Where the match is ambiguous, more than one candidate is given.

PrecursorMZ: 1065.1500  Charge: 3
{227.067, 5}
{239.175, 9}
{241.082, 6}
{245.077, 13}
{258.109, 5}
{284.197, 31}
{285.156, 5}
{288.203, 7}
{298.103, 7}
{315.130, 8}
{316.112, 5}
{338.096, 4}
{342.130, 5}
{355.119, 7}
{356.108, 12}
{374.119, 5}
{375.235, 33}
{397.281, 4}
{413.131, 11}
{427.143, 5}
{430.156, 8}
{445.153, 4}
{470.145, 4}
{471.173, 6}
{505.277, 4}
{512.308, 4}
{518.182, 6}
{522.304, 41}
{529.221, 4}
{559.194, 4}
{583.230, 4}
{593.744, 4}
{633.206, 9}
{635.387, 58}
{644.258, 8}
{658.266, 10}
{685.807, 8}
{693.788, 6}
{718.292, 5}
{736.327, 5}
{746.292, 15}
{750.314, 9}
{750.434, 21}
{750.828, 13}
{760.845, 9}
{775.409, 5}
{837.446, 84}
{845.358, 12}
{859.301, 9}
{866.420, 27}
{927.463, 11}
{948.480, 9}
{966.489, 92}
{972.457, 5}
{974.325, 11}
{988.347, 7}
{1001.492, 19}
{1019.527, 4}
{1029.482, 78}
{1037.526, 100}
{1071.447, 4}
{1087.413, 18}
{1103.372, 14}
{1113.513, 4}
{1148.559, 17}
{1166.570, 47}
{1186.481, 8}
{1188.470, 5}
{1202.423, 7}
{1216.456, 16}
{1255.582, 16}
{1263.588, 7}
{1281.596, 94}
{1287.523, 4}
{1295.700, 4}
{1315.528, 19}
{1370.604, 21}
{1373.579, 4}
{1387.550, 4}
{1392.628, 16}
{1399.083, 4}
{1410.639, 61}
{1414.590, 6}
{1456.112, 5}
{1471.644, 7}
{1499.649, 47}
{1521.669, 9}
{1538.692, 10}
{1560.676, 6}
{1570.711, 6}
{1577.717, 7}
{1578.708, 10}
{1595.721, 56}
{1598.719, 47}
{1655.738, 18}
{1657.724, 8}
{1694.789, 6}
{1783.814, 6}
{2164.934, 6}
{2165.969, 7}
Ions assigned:
288.203  y2 +IR
375.235  y3 +S
522.304  y4 +F
635.387  y5 +I
837.446  y7 +SD
966.489  y8 +E
1037.526  y9 +A
1166.570  y10 +E
1281.596  y11 +D
1410.639  y12 +E
1538.692  y13 +Q
1595.721  y14 +G
1694.789  y15 +V
2164.934  y19
1399.083  y23++
284.197  b3 +ALV
397.281  b4 +L
512.308  b5 +D
866.420  b7 +C[+57.0215]H[+57.0215]
1029.482  b8 +Y
1255.582  b10 +PE
1370.604  b11 +D
685.807  b11++
1499.649  b12 +E
1598.719  b13 +V
1655.738  b14 +G
505.277  y4-NH3
948.480  y8-H2O
1148.559  y10-H2O
1263.588  y11-H2O
1392.628  y12-H2O
1521.669  y13-NH3
760.845  y13-H2O++
1577.717  y14-H2O
1001.492  a8
1471.644  a12
1570.711  a13
227.067  ED-H2O internal
245.077  ED internal
258.109  QE internal
285.156  VGQ internal
298.103  DEA-H2O internal
315.130  GQE internal
316.112  DEA internal
342.130  PED internal
355.119  C[+57.0215]H[+57.0215] internal
356.108  EDE-H2O internal
374.119  EDE internal
430.156  GQED internal
470.145  DC[+57.0215]H[+57.0215] internal
471.173  PEDE internal
518.182  C[+57.0215]H[+57.0215]Y internal
583.230  LDC[+57.0215]H[+57.0215] internal
633.206  DC[+57.0215]H[+57.0215]Y internal
1578.708  y14-H2O 13C
Proposed sequence: ALVLDC[+57.0215]H[+57.0215]YPEDEVGQEDEAESDIFSIR
Certainty: 0.85
Could also be: something unlisted (0.15)
PTMs: carbamidomethylation on C6 and carbamidomethylation on H7; Elemental formula: C136H205N35O52S; Calculated monoisotopic mass: 3192.4194 Da; Precursor mass error: +2.8 ppm; Explained intensity: 78%; Cleavages seen: 20 of 26; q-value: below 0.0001; Source protein: Complement component 1 Q subcomponent-binding protein, mitochondrial (C1QBP, Q07021); Location: 181-207; Organism: Homo sapiens; Stretches of unproven order: A1-V3, C6-H7, P9-E10, S21-D22, I26-R27

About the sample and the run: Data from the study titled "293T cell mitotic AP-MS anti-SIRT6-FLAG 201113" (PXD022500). The sample originates from Homo sapiens. Experimental condition: strain: HEK293T; material: cells; treatment: paclitaxel (mitotic arrest); time: mitosis; medium: DMEM with 10% fetal bovine serum; extract: anti-FLAG immunoprecipitation, in-gel digest. Protease for the digest: trypsin. Fragmentation: HCD; instrument: Q Exactive HF.